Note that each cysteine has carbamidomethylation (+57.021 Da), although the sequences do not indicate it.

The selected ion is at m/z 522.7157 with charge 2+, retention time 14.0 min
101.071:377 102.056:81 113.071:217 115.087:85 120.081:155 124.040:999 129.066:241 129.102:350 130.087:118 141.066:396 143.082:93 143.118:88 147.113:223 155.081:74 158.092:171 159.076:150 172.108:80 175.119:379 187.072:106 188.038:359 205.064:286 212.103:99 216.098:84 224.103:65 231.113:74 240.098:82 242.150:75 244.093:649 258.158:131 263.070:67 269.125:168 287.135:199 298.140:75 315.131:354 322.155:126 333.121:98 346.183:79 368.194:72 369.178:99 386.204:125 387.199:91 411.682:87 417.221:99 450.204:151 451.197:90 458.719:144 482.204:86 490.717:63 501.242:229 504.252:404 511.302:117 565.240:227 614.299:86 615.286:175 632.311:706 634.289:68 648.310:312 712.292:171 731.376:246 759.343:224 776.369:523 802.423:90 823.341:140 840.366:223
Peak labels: y(6)-CH4SO = 776.37 | b(2)-CH4SO = 141.07 | y(1) = 175.12 | Q immonium = 101.07 | y(5)-CH4SO = 648.31 | b(2) = 205.06 | y(4)-CH4SO = 501.24 | y(4) = 565.24 | y(6) = 840.37 | y(1)-NH3 = 158.09 | b(3)-CH4SO = 269.13 | F immonium = 120.08 | y(6)-NH3 = 823.34 | y(2)-CH4SO = 258.16 | y(2) = 322.16 | b(3) = 333.12 | y(3)-CH4SO = 387.20 | y(3) = 451.20 | y(6)-H2O²⁺ = 411.68 | E immonium = 102.06 | parent-CH4SO²⁺ = 490.72
Putative peptide: GM[Oxidation]QFNEM[Oxidation]R
Reliability: 0.99
Chemical formula: C41H65N13O15S2
Calculated monoisotopic mass: 1043.4165 Da
Precursor mass error: +0.4 ppm
Bonds covered: 6 of 7
Protein match: Glutamine synthetase (D9Q98_003079, A0A9D4TUP9)
Position in protein: 56-63
Measured neutral mass: 1043.417 Da
Residues the ladder does not order: G1-M2
Another precursor seems to contribute: AGDAVQSAGNR, charge 2, m/z 523.25; its peaks: b(2) = 129.07 | b(3) = 244.09 | b(4) = 315.13 | y(3) = 346.18 | y(4) = 417.22 | y(5) = 504.25 | y(6) = 632.31 | y(7) = 731.38

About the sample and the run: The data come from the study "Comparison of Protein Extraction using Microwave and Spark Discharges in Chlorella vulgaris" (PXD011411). Source organism: Chlorella vulgaris. Sample details: material: whole cells; treatment: spark discharge; extract: pellet; time: directly processed. The peptides come from proteins digested with trypsin. Mass spectrometer Q Exactive, fragmentation HCD.